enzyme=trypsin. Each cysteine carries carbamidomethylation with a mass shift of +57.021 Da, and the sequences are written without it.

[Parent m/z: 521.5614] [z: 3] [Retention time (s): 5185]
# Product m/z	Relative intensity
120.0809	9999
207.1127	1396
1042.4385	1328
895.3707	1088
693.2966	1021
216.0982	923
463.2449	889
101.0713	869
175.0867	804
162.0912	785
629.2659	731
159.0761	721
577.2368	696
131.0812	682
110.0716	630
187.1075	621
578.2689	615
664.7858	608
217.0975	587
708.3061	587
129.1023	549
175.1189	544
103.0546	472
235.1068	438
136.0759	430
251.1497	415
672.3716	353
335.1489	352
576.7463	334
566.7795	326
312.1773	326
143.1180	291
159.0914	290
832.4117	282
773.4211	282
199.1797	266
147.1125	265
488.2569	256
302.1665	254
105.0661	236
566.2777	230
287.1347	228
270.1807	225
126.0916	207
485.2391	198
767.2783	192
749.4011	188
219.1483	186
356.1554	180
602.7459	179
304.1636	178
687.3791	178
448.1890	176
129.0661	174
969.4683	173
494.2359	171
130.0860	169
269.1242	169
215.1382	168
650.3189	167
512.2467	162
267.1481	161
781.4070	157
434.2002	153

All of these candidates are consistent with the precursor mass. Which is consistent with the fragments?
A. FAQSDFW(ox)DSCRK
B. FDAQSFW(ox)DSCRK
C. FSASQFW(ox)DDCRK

Best fit: C

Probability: 90%
Identified fragments: 120.08 F immonium, 207.11 a(2), 1042.44 y(7), 895.37 y(6), 693.30 y(5), 216.10 int(SQ), 463.24 y(3), 101.07 Q immonium, 629.27 y(9)^2, 159.08 int(SA), 577.24 y(8)-NH3^2, 131.08 int(SA-CO), 578.27 y(4), 664.79 y(10)^2, 217.10 b(2)-H2O, 708.31 y(11)^2, 129.10 y(1)-H2O, 235.11 b(2), 576.75 y(8)-H2O^2, 159.09 W immonium, 147.11 y(1), 287.13 int(ASQ), 448.19 y(6)^2, 130.09 y(1)-NH3, 269.12 int(ASQ-H2O), 434.20 int(ASQF)